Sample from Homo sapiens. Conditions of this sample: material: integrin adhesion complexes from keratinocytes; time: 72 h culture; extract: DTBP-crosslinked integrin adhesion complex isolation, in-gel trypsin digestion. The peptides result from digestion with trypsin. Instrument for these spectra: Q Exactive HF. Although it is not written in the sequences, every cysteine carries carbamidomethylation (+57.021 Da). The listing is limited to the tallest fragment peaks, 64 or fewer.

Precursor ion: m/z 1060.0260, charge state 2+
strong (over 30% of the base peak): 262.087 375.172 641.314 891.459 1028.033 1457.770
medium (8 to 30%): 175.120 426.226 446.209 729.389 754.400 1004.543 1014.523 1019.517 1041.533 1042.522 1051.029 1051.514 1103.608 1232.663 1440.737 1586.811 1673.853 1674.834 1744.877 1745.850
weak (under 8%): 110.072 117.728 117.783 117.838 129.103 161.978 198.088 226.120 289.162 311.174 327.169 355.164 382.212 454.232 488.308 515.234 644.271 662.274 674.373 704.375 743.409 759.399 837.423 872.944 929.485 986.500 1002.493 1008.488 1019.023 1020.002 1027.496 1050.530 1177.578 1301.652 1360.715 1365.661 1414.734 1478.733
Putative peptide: M(ox)NLASEPQEVLHIGSAHNR
P(correct): 99%
Molecular formula: C88H143N29O30S
Monoisotopic mass: 2118.0276 Da
Error: +4.6 ppm
Share of listed intensity explained: 79%
Protein match: PDZ and LIM domain protein 1 (PDLIM1, O00151)
Protein positions: 104-122
Protein's organism: Homo sapiens
Neutral mass: 2118.037 Da
Order not shown by the fragments: G14-A16
What each peak is: 110.072 -> H immonium; 175.120 -> y1; 198.088 -> b2-CH4SO; 226.120 -> int PQ; 262.087 -> b2; 289.162 -> y2; 311.174 -> b3-CH4SO; 355.164 -> int EPQ; 375.172 -> b3; 382.212 -> b4-CH4SO; 426.226 -> y3; 446.209 -> b4; 454.232 -> int PQEV; 515.234 -> b5-H2O; 641.314 -> y6; 644.271 -> b6-H2O; 704.375 -> int PQEVLH; 729.389 -> y13++; 754.400 -> y7; 837.423 -> y15++; 872.944 -> y16++; 891.459 -> y8; 929.485 -> y17++; 986.500 -> y18++; 1004.543 -> y9; 1028.033 -> parent-CH4SO++; 1051.029 -> parent-H2O++; 1051.514 -> parent-NH3++; 1103.608 -> y10; 1232.663 -> y11; 1301.652 -> b12-CH4SO; 1360.715 -> y12; 1365.661 -> b12; 1414.734 -> b13-CH4SO; 1440.737 -> y13-NH3; 1457.770 -> y13; 1478.733 -> b13; 1586.811 -> y14; 1673.853 -> y15; 1744.877 -> y16